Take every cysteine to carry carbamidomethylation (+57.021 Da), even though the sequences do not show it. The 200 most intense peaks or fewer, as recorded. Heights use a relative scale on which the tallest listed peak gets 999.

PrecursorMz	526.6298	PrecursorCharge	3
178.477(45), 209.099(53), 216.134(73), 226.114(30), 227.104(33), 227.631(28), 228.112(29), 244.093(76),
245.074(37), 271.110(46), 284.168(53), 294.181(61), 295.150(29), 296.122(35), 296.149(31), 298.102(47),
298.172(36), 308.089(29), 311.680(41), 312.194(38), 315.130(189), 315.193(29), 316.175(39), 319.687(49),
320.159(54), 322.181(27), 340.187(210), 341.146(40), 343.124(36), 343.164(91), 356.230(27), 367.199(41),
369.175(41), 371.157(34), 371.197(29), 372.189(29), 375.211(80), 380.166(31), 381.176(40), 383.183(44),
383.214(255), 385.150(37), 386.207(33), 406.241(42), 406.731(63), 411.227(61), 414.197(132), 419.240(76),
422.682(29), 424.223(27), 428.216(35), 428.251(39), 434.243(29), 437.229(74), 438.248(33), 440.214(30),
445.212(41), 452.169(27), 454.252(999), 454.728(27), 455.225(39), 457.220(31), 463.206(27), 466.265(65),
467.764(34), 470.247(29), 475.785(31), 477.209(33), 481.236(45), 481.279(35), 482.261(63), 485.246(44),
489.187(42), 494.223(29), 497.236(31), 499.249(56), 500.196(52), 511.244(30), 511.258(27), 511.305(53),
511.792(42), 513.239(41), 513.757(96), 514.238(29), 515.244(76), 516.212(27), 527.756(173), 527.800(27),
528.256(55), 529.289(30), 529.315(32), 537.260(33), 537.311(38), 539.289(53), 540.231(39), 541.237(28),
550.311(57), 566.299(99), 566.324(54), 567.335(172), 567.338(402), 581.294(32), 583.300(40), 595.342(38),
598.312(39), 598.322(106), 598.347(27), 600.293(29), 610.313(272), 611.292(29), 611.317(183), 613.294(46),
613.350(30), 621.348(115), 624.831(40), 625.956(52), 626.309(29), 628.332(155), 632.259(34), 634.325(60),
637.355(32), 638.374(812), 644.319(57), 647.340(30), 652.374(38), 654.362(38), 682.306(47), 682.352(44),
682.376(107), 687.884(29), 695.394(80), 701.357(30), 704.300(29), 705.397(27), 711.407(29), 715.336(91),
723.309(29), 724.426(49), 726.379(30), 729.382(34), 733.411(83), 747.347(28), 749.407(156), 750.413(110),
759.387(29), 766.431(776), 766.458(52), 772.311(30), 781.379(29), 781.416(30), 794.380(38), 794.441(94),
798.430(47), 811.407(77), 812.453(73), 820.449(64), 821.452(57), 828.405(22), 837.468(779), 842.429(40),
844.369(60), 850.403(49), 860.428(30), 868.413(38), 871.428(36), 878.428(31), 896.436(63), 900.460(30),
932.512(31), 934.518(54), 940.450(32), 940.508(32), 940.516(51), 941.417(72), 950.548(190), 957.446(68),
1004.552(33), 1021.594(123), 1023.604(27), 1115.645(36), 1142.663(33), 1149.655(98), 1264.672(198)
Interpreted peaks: 454.252 y4, 638.374 y6, 837.468 y8, 766.431 y7, 610.313 b6-H2O, 383.214 y3, 1264.672 y12, 950.548 y9, 315.130 DQA internal, 611.317 b6-H2O+i, 567.335 y5, 749.407 y7-NH3, 628.332 b6, 414.197 VDQA internal, 1021.594 y10, 621.348 y6-NH3, 750.413 y7-NH3+i, 682.376 y13^2, 1149.655 y11, 794.441 b8-H2O, 375.211 y7-NH3^2, 244.093 DQ internal, 419.240 y8^2, 437.229 y4-NH3, 812.453 b8, 820.449 y8-NH3, 411.227 b4-H2O, 550.311 y5-NH3, 821.452 y8-NH3+i, 511.305 y10^2, 284.168 y5^2, 539.289 b5-H2O, 940.516 b9, 319.687 y6^2, 428.216 DQAL internal, 1004.552 y10-NH3, 475.785 y9^2, 295.150 y2-NH3, 611.292 b6-NH3, 227.631 y4^2
Interpretation: LTVDQALAQAIAAHR (confidence 0.99)
Calculated monoisotopic mass: 1576.8685 Da | Precursor error: -0.6 ppm | Protein match: protein O-GlcNAc transferase (CCNA_00118, A0A0H3C4I9) | Location: 3-17 | Species: Caulobacter vibrioides

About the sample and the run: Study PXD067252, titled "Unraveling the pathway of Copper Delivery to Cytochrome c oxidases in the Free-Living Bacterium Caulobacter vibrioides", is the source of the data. Sample species: Caulobacter vibrioides NA1000. Experimental condition: strain: NA1000; material: whole cells. The enzyme used for digestion was trypsin. MS instrument: timsTOF Pro.